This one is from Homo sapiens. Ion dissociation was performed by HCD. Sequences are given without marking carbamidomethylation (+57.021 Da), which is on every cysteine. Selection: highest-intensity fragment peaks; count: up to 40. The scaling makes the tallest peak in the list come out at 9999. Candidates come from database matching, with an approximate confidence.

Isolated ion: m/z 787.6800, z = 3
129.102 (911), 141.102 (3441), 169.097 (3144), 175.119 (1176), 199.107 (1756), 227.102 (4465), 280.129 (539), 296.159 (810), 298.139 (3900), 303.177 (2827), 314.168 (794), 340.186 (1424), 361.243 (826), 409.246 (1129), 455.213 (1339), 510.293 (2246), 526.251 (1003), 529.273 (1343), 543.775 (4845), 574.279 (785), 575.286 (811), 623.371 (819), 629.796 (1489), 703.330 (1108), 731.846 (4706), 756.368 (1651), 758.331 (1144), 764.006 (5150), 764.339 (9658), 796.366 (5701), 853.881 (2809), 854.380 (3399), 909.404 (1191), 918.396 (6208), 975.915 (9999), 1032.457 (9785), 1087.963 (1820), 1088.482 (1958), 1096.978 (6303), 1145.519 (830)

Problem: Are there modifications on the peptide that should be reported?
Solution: Modifications to report: none.

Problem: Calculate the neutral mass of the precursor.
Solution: Neutral mass = 3 × (m/z − 1.00728) = 2360.018 Da.

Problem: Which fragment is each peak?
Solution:
- a2, 141.102
- b2, 169.097
- y1, 175.119
- internal-PE-28, 199.107
- internal-PE, 227.102
- b3-18, 280.129
- b3, 298.139
- y2, 303.177
- internal-PEL, 340.186
- internal-PELD, 455.213
- b5, 526.251
- y4, 529.273
- y8^2+, 543.775
- y10^2+, 629.796
- y11^2+, 703.330
- y12^2+, 731.846
- y19^3+, 764.006
- y19^3+ isotope, 764.339
- y13^2+, 796.366
- y14^2+, 853.881
- y14^2+ isotope, 854.380
- y15-18^2+, 909.404
- y15^2+, 918.396
- y16^2+, 975.915
- y17^2+, 1032.457
- y18-18^2+, 1087.963
- y18^2+, 1096.978

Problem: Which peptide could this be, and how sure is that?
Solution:
#1 APELDEDEGFGDWSQRPEQR (almost certain, 99%)